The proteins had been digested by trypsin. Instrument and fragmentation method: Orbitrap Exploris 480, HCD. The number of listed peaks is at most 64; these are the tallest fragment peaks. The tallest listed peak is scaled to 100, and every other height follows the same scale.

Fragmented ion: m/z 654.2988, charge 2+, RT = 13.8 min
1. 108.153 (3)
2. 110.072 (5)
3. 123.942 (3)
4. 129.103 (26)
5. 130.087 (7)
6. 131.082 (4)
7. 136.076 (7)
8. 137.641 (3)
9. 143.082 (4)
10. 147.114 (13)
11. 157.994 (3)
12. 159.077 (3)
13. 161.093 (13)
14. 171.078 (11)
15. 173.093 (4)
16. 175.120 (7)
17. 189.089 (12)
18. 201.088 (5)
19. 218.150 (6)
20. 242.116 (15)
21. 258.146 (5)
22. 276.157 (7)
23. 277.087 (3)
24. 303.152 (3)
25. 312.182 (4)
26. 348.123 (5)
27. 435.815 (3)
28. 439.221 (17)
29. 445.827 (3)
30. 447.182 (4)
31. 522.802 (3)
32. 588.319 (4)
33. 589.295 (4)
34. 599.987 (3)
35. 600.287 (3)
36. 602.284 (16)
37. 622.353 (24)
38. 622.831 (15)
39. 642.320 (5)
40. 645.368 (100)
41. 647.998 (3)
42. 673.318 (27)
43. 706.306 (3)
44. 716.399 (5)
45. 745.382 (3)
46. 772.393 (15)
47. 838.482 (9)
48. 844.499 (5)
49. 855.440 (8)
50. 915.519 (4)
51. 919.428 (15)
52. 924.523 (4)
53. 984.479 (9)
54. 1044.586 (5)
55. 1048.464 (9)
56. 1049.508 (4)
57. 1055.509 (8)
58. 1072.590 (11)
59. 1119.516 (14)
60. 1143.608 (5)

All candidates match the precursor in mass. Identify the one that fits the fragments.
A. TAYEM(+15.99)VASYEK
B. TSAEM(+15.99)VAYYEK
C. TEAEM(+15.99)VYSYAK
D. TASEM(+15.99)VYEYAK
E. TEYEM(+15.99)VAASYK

B

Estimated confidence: secure
Interpreted peaks: 147.11 (y1), 276.16 (y2), 439.22 (y3), 602.28 (y4), 673.32 (y5), 772.39 (y6), 919.43 (y7), 1048.46 (y8), 1119.52 (y9), 189.09 (b2), 706.31 (b7), 129.10 (y1-H2O), 130.09 (y1-NH3), 258.15 (y2-H2O), 1055.51 (y9-CH4SO), 171.08 (b2-H2O), 242.12 (b3-H2O), 161.09 (a2), 348.12 (int AEM(+15.99)), 136.08 (imm Y)